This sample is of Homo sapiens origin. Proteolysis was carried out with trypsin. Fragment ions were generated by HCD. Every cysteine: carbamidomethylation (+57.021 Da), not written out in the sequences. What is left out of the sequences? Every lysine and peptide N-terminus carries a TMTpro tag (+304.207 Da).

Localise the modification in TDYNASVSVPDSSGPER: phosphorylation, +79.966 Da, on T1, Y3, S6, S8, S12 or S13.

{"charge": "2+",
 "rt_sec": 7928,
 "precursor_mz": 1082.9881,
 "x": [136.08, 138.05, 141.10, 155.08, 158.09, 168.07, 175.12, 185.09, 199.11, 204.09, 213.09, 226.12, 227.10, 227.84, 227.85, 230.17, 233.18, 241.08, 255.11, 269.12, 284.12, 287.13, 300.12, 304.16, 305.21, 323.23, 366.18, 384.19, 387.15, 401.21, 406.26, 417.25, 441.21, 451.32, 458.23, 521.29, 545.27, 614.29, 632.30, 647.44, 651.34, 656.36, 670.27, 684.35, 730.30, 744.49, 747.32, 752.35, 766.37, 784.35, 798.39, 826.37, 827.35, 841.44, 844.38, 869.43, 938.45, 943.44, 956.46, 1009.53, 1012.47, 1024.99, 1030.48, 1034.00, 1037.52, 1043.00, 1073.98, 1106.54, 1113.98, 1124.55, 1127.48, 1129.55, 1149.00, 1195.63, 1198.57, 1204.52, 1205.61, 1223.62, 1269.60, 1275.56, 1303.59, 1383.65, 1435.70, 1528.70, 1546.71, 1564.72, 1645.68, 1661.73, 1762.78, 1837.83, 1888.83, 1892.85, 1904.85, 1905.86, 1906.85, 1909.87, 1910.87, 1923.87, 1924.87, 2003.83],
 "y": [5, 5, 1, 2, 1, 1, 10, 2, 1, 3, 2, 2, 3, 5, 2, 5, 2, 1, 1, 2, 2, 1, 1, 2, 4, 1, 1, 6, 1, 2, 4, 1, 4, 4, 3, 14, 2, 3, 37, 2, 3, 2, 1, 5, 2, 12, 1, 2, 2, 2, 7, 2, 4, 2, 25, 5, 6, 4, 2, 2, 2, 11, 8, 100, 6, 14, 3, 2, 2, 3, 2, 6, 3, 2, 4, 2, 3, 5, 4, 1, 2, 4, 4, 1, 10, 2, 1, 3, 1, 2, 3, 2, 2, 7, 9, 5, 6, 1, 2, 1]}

Modified at S6: TDYNAS[+79.9663]VSVPDSSGPER. S6, not S8, is consistent with y10 at 1030.48 and y11 at 1129.55. S6 accounts for b3 at 684.35, b4 at 798.39 and b5 at 869.43, which Y3 cannot do. b2 at 521.29, b4 at 798.39 and b5 at 869.43 can be explained by S6 but not by T1.

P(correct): 99%
Fragment assignments:
precursor-H3PO4 2+	1034.00
y6	632.30
y8	844.38
b2	521.29
y1	175.12
y15-H3PO4	1546.71
y10	1030.48
b4	798.39
b7-H3PO4	1037.52
y3-NH3	384.19
y11	1129.55
b6-H3PO4	938.45
b9-H3PO4	1223.62
b5	869.43
immonium Y	136.08
b3	684.35
y9	943.44
y4-NH3	441.21
b11-H3PO4	1435.70
y8-NH3	827.35
y13-H3PO4	1269.60
b1	406.26
y14-H3PO4	1383.65
whole tag	305.21
y12-H3PO4	1198.57
y6-H2O	614.29
y16-H3PO4	1661.73
y4	458.23
b8-H3PO4	1124.55
precursor-H2O 2+	1073.98
int(PE)	227.10
int(PD)	213.09
b9-H2O	1303.59
y5	545.27
a3	656.36
int(GP)	155.08
b8-H2O	1204.52
y3	401.21
y7-NH3	730.30
y10-H2O	1012.47
y2	304.16
int(GPE)	284.12
y8-H2O	826.37
int(PD-CO)	185.09
a5	841.44
int(PE-CO)	199.11
y1-NH3	158.09
y7	747.32
int(PDS)	300.12
y2-NH3	287.13
int(PDSS)	387.15